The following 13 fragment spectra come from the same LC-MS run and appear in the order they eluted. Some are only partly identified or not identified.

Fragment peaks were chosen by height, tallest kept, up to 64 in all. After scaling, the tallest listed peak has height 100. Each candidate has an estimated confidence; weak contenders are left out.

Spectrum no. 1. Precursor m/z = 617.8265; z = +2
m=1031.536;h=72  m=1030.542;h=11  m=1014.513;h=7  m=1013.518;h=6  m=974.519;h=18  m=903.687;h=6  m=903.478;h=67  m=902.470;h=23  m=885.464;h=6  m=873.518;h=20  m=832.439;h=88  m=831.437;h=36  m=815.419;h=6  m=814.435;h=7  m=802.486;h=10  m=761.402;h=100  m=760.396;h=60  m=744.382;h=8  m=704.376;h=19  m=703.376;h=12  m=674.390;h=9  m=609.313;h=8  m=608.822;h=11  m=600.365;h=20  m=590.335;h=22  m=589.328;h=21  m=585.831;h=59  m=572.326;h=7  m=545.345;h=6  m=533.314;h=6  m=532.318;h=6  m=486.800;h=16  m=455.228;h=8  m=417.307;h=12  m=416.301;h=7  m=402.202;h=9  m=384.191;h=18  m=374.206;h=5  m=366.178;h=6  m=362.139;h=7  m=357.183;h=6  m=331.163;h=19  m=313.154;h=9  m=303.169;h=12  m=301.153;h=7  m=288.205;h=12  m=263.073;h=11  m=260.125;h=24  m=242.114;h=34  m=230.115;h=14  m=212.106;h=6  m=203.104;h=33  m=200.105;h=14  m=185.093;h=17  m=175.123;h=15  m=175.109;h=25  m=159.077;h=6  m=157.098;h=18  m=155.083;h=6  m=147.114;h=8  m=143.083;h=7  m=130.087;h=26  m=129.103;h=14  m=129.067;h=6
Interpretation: M[Oxidation]DVAKEKELR
Posterior probability: 90%
Theoretical neutral mass: 1233.6387 Da
Precursor mass error: -0.2 ppm
Intensity explained: 16%
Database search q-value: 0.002
Species: Acididesulfobacillus acetoxydans
Observed mass: 1233.638 Da
Fragment assignments: p-CH4SO++ at 585.831 | y7 at 873.518 | y8++ at 486.800 | y1 at 175.123 | y2 at 288.205 | p-H2O++ at 608.822 | b2 at 263.073 | y6 at 802.486 | y5 at 674.390 | p-NH3++ at 609.313 | b3 at 362.139 | y4 at 545.345

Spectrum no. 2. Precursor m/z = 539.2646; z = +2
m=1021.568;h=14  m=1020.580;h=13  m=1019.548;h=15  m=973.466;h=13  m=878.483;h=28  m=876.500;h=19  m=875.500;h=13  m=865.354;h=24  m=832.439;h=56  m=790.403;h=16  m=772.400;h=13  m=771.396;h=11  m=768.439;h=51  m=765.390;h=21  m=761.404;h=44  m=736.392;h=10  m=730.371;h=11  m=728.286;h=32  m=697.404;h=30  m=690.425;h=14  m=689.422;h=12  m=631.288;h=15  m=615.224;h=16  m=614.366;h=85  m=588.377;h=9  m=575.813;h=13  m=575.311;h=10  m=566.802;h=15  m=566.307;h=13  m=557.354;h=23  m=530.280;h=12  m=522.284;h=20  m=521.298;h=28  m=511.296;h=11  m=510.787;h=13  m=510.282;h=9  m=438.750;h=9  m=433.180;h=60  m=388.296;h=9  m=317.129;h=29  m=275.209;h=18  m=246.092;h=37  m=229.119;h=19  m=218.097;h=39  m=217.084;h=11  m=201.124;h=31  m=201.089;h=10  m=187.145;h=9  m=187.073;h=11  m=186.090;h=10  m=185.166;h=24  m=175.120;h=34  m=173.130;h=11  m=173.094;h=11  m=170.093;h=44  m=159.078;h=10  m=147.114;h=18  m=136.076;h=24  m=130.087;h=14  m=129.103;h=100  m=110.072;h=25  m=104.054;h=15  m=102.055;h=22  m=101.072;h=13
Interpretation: NMAM[Oxidation]GPALTR
Posterior probability: 90%
Theoretical neutral mass: 1076.5107 Da
Precursor mass error: +3.7 ppm
Intensity explained: 30%
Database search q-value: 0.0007
Species: Acididesulfobacillus acetoxydans
Observed mass: 1076.515 Da
Fragment assignments: y6 at 614.366 | y8 at 832.439 | y8-CH4SO at 768.439 | y7 at 761.404 | a2 at 218.097 | b2 at 246.092 | y1 at 175.120 | y7-CH4SO at 697.404 | b3 at 317.129 | imm(M) at 104.054

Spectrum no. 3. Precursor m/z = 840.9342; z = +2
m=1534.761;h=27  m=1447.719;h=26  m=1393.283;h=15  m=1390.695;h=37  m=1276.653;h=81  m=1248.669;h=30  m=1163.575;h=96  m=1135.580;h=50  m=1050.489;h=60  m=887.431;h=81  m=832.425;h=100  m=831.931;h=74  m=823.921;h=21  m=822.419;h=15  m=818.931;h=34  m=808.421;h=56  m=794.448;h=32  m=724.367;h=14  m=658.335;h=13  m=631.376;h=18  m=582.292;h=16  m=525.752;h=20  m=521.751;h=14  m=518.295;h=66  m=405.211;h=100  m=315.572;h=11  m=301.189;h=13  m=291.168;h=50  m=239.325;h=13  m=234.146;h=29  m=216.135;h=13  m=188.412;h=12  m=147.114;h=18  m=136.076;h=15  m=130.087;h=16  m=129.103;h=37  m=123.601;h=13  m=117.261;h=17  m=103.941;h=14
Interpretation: TTAVREGGDYIINGSK
Posterior probability: 90%
Theoretical neutral mass: 1679.8479 Da
Precursor mass error: +3.6 ppm
Intensity explained: 81%
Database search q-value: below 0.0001
Species: Acididesulfobacillus acetoxydans
Observed mass: 1679.854 Da
Fragment assignments: y4 at 405.211 | p-NH3++ at 832.425 | b11 at 1163.575 | b9 at 887.431 | b12 at 1276.653 | p-H2O++ at 831.931 | y5 at 518.295 | b10 at 1050.489 | a11 at 1135.580 | y3 at 291.168 | b13 at 1390.695 | y1-H2O at 129.103 | y7 at 794.448 | a12 at 1248.669 | y2 at 234.146 | b15 at 1534.761 | b14 at 1447.719 | b10++ at 525.752 | y1 at 147.114 | y6 at 631.376 | y1-NH3 at 130.087 | b11++ at 582.292 | imm(Y) at 136.076 | b14++ at 724.367 | y2-H2O at 216.135

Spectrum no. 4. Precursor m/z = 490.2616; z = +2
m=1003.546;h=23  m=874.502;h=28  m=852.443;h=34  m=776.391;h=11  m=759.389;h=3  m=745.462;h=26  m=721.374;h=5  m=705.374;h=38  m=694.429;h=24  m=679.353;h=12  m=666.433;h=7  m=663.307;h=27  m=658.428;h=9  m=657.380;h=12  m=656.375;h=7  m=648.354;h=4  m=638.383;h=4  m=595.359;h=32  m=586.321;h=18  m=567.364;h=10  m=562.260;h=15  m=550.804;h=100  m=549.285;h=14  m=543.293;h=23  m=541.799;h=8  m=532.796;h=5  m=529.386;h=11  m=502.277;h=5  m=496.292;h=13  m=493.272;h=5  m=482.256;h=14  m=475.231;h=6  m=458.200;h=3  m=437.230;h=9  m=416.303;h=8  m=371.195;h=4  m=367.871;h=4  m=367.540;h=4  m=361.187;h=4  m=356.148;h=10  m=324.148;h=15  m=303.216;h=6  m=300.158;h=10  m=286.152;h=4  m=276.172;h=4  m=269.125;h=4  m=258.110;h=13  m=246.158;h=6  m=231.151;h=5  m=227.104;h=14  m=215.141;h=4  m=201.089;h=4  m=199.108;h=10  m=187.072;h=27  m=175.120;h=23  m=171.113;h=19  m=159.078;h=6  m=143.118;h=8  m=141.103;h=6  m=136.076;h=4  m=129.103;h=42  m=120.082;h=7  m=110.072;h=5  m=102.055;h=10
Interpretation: WHIPAEAR
Posterior probability: 90%
Theoretical neutral mass: 978.5035 Da
Precursor mass error: +5.2 ppm
Intensity explained: 12%
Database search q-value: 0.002
Species: Acididesulfobacillus acetoxydans
Observed mass: 978.509 Da
Fragment assignments: y1 at 175.120 | y5 at 543.293 | b2 at 324.148 | imm(E) at 102.055 | b3 at 437.230 | y6 at 656.375 | y2 at 246.158 | imm(H) at 110.072
Further peaks fit a co-eluting peptide: ERPLVVLTSNGER/3 at m/z 490.61, with b2 at 286.152 | y3 at 361.187 | y4 at 475.231 | b4 at 496.292 | y5 at 562.260 | b5 at 595.359 | y6 at 663.307 | b6 at 694.429 | y7 at 776.391

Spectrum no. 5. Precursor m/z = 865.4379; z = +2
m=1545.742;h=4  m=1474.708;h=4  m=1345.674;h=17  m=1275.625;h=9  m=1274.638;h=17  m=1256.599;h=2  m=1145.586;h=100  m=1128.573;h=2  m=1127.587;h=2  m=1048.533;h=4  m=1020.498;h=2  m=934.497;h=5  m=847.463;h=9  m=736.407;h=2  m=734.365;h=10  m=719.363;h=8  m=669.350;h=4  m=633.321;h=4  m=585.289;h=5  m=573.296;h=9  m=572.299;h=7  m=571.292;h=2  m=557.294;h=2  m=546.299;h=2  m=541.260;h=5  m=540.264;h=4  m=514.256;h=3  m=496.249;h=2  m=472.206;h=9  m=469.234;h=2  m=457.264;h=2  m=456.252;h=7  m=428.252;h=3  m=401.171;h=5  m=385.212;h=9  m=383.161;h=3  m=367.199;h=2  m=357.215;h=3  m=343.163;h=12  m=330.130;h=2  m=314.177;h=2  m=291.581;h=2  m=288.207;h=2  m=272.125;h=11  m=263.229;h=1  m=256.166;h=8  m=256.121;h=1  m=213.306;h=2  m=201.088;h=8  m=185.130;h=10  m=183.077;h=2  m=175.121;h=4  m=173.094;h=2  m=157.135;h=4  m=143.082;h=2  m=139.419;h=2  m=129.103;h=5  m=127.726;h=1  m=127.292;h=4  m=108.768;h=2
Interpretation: IAAEAEPNSLTSEELR
Posterior probability: 99%
Theoretical neutral mass: 1728.8530 Da
Precursor mass error: +4.8 ppm
Intensity explained: 77%
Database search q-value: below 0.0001
Species: Acididesulfobacillus acetoxydans
Observed mass: 1728.861 Da
Fragment assignments: y10 at 1145.586 | y12 at 1345.674 | y11 at 1274.638 | int AAEA at 343.163 | int AAE at 272.125 | b2 at 185.130 | y6 at 734.365 | y10++ at 573.296 | b4 at 385.212 | y7 at 847.463 | b3 at 256.166 | int AE at 201.088 | b5 at 456.252 | y8 at 934.497 | b6 at 585.289 | int AEAE at 401.171 | a2 at 157.135 | y13 at 1474.708 | y1 at 175.121 | y5 at 633.321 | y9 at 1048.533 | y14 at 1545.742 | a5 at 428.252 | a4 at 357.215 | int AA at 143.082 | y11-H2O at 1256.599 | y2 at 288.207 | y10-H2O at 1127.587 | y10-NH3 at 1128.573 | int AE-CO at 173.094 | b4-H2O at 367.199 | a6 at 557.294 | y4 at 546.299 | int EAE at 330.130 | int AE-H2O at 183.077

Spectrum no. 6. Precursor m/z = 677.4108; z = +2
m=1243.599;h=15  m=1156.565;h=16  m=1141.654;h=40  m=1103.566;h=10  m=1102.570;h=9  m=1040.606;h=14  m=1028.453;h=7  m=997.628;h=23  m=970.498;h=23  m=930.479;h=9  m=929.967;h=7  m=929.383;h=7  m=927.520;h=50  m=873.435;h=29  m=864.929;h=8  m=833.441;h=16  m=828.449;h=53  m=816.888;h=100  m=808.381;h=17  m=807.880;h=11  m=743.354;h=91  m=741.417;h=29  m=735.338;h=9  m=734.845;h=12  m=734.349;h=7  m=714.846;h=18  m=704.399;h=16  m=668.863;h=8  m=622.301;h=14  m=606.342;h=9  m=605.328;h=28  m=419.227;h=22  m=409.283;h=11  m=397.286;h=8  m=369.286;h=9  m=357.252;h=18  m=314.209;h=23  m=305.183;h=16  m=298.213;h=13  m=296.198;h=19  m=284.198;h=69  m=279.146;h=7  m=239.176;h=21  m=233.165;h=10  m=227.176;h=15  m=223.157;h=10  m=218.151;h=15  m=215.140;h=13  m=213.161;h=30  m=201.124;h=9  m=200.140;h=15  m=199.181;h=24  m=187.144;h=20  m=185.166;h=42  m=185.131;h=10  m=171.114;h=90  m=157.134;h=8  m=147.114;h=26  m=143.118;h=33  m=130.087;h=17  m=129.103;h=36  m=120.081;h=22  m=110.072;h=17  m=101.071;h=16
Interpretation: IVTIVSPESAPIK
Posterior probability: 99%
Theoretical neutral mass: 1352.7915 Da
Precursor mass error: +11.5 ppm
Intensity explained: 29%
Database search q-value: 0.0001
Species: Acididesulfobacillus acetoxydans
Observed mass: 1352.807 Da
Fragment assignments: y8 at 828.449 | y9 at 927.520 | a2 at 185.166 | y11 at 1141.654 | y1-H2O at 129.103 | b2 at 213.161 | y7 at 741.417 | y1 at 147.114 | b3 at 314.209 | b3-H2O at 296.198 | y3 at 357.252 | y1-NH3 at 130.087 | y10 at 1040.606 | b4-H2O at 409.283
Further peaks fit a co-eluting peptide: VALLFGGQSGEHEVSVNSAK/3 at m/z 677.02, with b2 at 171.114 | y2 at 218.151 | b3 at 284.198 | y3 at 305.183 | b4 at 397.286 | y4 at 419.227 | y6 at 605.328 | y7 at 704.399 | y8 at 833.441 | y9 at 970.498 | y11 at 1156.565 | y12 at 1243.599

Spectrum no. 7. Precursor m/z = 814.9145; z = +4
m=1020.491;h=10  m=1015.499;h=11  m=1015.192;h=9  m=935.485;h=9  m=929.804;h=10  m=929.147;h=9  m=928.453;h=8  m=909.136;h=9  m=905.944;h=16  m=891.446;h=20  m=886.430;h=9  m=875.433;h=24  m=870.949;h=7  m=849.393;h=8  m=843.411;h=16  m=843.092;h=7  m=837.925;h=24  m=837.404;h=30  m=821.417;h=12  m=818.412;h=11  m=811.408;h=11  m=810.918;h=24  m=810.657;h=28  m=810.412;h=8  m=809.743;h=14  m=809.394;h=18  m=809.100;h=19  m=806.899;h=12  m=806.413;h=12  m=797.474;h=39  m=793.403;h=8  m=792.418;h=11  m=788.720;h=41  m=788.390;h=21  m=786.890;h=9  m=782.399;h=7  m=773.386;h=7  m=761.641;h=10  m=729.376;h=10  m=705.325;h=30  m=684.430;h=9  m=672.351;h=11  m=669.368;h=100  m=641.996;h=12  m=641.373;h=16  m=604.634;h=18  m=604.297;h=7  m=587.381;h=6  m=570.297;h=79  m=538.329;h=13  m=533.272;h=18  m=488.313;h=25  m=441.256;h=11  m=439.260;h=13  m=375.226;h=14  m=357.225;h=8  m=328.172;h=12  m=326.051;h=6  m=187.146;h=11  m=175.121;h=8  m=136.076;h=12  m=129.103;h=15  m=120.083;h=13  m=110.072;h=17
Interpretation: LTEQLKQTEFDLHGVEKEQQGLGDASAER
Posterior probability: 90%
Theoretical neutral mass: 3255.6008 Da
Precursor mass error: +8.6 ppm
Intensity explained: 23%
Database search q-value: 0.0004
Species: Acididesulfobacillus acetoxydans
Observed mass: 3255.629 Da
Fragment assignments: y7 at 705.325 | p-NH3++++ at 810.657 | y9 at 875.433 | y24+++ at 891.446 | y5 at 533.272 | imm(H) at 110.072 | y17++ at 905.944 | imm(F) at 120.083 | y18+++ at 641.996 | a2 at 187.146 | b13++ at 792.418 | y8 at 818.412 | y25+++ at 929.147 | p-H2O++++ at 810.412 | y1 at 175.121 | y17+++ at 604.297

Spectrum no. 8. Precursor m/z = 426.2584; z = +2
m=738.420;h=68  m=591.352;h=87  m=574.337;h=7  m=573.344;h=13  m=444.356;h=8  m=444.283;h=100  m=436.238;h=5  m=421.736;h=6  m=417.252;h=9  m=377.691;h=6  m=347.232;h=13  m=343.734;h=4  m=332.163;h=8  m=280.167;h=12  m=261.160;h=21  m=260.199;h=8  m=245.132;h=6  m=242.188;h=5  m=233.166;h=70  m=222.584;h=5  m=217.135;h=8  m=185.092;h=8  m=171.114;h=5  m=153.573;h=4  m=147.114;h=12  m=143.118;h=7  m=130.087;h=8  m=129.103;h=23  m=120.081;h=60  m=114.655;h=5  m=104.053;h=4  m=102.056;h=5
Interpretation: IFFPSLK
Posterior probability: 99%
Theoretical neutral mass: 850.4953 Da
Precursor mass error: +8.2 ppm
Intensity explained: 84%
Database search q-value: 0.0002
Species: Acididesulfobacillus acetoxydans
Observed mass: 850.502 Da
Fragment assignments: y4 at 444.283 | y5 at 591.352 | a2 at 233.166 | y6 at 738.420 | imm(F) at 120.081 | y1-H2O at 129.103 | b2 at 261.160 | y5-H2O at 573.344 | y3 at 347.232 | y1 at 147.114 | p-H2O++ at 417.252 | y1-NH3 at 130.087 | int PS at 185.092 | int FPS at 332.163 | y2 at 260.199 | y2-H2O at 242.188

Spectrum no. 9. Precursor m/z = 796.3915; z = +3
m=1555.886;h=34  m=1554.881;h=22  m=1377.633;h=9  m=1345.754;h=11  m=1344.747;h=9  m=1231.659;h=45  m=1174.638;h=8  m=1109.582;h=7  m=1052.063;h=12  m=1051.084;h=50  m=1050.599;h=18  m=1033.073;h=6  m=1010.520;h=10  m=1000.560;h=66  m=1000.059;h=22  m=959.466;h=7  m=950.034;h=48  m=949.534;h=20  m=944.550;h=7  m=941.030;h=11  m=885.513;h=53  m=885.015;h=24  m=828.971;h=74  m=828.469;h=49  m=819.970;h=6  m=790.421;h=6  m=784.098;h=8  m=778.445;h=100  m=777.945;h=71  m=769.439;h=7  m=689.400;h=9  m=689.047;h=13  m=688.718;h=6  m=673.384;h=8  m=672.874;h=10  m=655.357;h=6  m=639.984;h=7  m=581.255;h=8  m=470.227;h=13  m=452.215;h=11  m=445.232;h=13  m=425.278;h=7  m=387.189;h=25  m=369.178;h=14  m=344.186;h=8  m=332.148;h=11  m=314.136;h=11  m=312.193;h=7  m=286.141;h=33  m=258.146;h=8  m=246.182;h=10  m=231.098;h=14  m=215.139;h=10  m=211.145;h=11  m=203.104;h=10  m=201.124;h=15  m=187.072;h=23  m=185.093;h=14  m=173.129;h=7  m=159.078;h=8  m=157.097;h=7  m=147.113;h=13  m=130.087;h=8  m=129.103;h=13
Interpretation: VGEPSPATISAPWAMDVKDMER
Posterior probability: 60%
Observed mass: 2386.153 Da
Fragment assignments: b3 at 286.141 | a2 at 129.103 | b5 at 470.227 | b5-H2O at 452.215 | b11 at 1010.520 | y11 at 1377.633 | a3 at 258.146 | b2 at 157.097 | y17++ at 959.466
Further peaks fit a co-eluting peptide: ADVTTEITPLIGTEKQAEELVK/3 at m/z 795.77, with y1 at 147.113 | b2 at 187.072 | y2 at 246.182 | b4 at 387.189 | y8 at 944.550 | y10 at 1174.638 | y11 at 1231.659 | y12 at 1344.747 | y14 at 1554.881

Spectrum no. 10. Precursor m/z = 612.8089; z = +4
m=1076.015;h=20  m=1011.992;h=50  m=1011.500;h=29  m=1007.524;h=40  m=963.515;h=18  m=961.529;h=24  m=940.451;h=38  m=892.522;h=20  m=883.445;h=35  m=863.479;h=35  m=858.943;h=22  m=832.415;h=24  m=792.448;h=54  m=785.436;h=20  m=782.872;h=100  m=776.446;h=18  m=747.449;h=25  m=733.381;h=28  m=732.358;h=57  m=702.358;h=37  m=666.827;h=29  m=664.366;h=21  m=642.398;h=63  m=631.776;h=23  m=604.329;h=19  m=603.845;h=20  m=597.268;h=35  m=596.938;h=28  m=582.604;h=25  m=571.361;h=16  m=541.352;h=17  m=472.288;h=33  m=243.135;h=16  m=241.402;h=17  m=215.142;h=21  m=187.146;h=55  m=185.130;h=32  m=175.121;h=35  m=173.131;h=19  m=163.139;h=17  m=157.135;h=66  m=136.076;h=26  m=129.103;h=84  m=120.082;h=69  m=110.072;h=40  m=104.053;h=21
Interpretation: AIIEAADTVTMMEEIRHAYQR
Posterior probability: 90%
Theoretical neutral mass: 2447.1937 Da
Precursor mass error: +5.2 ppm
Intensity explained: 34%
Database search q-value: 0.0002
Species: Acididesulfobacillus acetoxydans
Observed mass: 2447.206 Da
Fragment assignments: y12++ at 782.872 | a2 at 157.135 | y11++ at 732.358 | imm(H) at 110.072 | y15++ at 940.451 | y1 at 175.121 | b2 at 185.130 | y10++ at 666.827 | y17++ at 1011.500 | imm(Y) at 136.076 | y13++ at 832.415 | imm(M) at 104.053 | y18++ at 1076.015

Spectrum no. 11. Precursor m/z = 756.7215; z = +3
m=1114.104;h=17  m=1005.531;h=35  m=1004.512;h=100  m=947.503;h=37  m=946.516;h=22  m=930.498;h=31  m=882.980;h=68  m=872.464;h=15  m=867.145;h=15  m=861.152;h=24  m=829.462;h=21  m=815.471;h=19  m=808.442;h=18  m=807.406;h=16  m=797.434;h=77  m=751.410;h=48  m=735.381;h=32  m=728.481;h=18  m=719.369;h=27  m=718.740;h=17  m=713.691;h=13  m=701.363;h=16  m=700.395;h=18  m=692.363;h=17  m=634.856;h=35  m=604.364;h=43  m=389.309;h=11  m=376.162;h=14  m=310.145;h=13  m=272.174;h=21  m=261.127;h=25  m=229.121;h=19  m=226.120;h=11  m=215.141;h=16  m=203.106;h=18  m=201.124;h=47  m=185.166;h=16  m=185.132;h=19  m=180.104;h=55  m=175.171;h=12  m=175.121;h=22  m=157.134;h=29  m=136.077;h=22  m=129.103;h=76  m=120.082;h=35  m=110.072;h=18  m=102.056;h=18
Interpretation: LM[Oxidation]DQGNPLDLLERELNEPR
Posterior probability: 90%
Theoretical neutral mass: 2267.1216 Da
Precursor mass error: +9.3 ppm
Intensity explained: 33%
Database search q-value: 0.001
Species: Acididesulfobacillus acetoxydans
Observed mass: 2267.143 Da
Fragment assignments: y17++ at 1004.512 | y13++ at 797.434 | y15++ at 882.980 | y10++ at 634.856 | p-CH4SO+++ at 735.381 | b2 at 261.127 | y1 at 175.121 | y2 at 272.174 | imm(E) at 102.056 | y11++ at 692.363 | b3 at 376.162

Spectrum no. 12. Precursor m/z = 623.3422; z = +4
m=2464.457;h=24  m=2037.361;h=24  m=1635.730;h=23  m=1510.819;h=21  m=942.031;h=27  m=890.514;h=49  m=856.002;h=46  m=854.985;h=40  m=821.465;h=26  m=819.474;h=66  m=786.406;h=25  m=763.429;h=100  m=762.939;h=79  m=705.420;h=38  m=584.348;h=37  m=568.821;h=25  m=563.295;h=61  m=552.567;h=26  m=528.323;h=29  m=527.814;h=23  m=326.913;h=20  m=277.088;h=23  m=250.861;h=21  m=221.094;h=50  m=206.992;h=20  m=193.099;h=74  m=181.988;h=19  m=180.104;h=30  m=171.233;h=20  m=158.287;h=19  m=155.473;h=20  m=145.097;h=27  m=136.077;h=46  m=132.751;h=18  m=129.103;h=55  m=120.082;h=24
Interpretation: GYLM[Oxidation]ETAALDELLHLLKPQYR
Posterior probability: 90%
Theoretical neutral mass: 2489.2988 Da
Precursor mass error: +16.4 ppm
Intensity explained: 46%
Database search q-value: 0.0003
Species: Acididesulfobacillus acetoxydans
Observed mass: 2489.340 Da
Fragment assignments: y12++ at 762.939 | a2 at 193.099 | y13++ at 819.474 | y4 at 563.295 | b2 at 221.094 | y15++ at 890.514 | imm(Y) at 136.077 | y14++ at 854.985 | y11++ at 705.420 | y9++ at 584.348 | y8++ at 527.814 | int M[Oxidation]E at 277.088

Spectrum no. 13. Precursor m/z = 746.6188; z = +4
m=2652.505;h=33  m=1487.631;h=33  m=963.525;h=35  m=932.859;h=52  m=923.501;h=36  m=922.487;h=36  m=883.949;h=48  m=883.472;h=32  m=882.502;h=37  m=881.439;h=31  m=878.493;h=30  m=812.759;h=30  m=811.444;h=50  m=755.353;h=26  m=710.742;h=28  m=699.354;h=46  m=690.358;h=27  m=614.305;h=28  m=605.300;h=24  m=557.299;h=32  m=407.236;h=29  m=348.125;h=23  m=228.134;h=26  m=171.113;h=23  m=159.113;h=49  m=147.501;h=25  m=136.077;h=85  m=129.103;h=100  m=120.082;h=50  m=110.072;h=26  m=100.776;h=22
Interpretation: KYLEDLGENYDFVAVDTEAGLEHISR
Posterior probability: 60%
Observed mass: 2982.446 Da
Fragment assignments: imm(Y) at 136.077 | y7 at 811.444 | imm(F) at 120.082 | y13++ at 699.354 | y11++ at 614.305 | y13-H2O++ at 690.358 | imm(H) at 110.072 | y11-H2O++ at 605.300

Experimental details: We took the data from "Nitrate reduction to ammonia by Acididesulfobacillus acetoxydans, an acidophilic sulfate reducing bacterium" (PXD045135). The sample originates from Acididesulfobacillus acetoxydans. The sample: strain: DSM 29876; material: cells; medium: anoxic basal medium with glycerol and yeast extract; time: mid-exponential phase; treatment: nitrate as electron acceptor (20 mM nitrate). Digestion was done with trypsin. Mass spectrometer: Orbitrap Exploris 480. Fragmentation method: HCD.